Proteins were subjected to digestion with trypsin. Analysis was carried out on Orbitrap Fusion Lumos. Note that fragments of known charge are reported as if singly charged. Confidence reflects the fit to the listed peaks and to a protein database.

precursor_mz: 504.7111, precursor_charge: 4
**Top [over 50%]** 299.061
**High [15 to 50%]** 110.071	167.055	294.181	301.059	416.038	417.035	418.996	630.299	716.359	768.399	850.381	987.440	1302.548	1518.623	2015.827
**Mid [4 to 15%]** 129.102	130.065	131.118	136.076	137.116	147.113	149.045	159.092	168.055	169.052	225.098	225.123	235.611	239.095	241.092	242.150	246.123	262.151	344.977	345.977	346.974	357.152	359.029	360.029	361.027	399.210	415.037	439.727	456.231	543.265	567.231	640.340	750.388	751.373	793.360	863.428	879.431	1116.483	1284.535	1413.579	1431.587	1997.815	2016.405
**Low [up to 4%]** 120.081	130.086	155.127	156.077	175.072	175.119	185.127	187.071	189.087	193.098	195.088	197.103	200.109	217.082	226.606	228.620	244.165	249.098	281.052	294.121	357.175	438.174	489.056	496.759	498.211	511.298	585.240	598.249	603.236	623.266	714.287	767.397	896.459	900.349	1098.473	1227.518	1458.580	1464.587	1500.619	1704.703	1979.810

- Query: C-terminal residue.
  Arginine (R).

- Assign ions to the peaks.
  987.440 is y9; 110.071 is immonium H; 1302.548 is y12; 850.381 is y8; 1518.623 is y14; 630.299 is y6; 2015.827 is parent; 1413.579 is y13-H2O; 225.098 is b2; 1431.587 is y13; 567.231 is b5-H2O; 262.151 is y2; 793.360 is y7; 543.265 is y5; 456.231 is y4; 159.092 is immonium W; 136.076 is immonium Y; 399.210 is y3; 1116.483 is y10; 1284.535 is y12-H2O; 585.240 is b5; 498.211 is b4; 1098.473 is y10-H2O; 900.349 is b8; 200.109 is y3^2; 1227.518 is y11-H2O; 175.119 is y1; 1704.703 is y15; 714.287 is b6; 1500.619 is y14-H2O; 228.620 is y4^2; 623.266 is y11^2; 294.121 is b3-H2O; 197.103 is a2; 603.236 is b11-H2O^2

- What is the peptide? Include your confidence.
  HSSWSEGEEHGYSSGHSR [0.99]

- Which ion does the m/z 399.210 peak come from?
  m/z 399.210 represents y3, namely the last 3 residues (HSR), charge 1+.